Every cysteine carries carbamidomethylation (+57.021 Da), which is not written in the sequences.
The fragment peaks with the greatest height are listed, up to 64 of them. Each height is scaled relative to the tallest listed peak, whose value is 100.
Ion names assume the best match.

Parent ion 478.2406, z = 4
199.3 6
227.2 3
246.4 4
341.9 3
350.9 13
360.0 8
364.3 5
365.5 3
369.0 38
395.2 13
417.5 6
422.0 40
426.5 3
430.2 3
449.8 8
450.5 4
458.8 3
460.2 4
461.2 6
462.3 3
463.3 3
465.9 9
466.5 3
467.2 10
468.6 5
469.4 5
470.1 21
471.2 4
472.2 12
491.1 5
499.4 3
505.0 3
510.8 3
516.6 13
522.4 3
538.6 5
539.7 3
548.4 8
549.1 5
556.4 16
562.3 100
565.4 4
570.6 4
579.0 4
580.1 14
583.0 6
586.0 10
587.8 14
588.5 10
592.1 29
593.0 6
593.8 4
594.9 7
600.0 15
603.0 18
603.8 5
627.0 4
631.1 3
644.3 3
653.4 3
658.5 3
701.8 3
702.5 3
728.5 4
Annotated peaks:
y3	395.2
y6(2+)	369.0
y10(2+)	592.1
y14(3+)	516.6
y15(3+)	562.3
y16(3+)	600.0
b2	227.2
b3	364.3
b6	565.4
b7	728.5
b9(2+)	465.9
b11(2+)	587.8
Best hit: IIHGSGYSDEDKRGFTK (fair, 80%); alternatively IIHGSGYSDEDRKGFTK (speculative, 10%)
The fragments do not clearly separate these candidates.

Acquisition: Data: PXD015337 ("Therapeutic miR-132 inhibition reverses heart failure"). Sample source (organism): Rattus norvegicus. Conditions of this sample: material: neonatal rat cardiomyocytes, membrane protein fraction. Enzyme: trypsin. The measurements were made on Orbitrap Fusion Lumos. The fragment scans are low resolution (about ±0.5 m/z).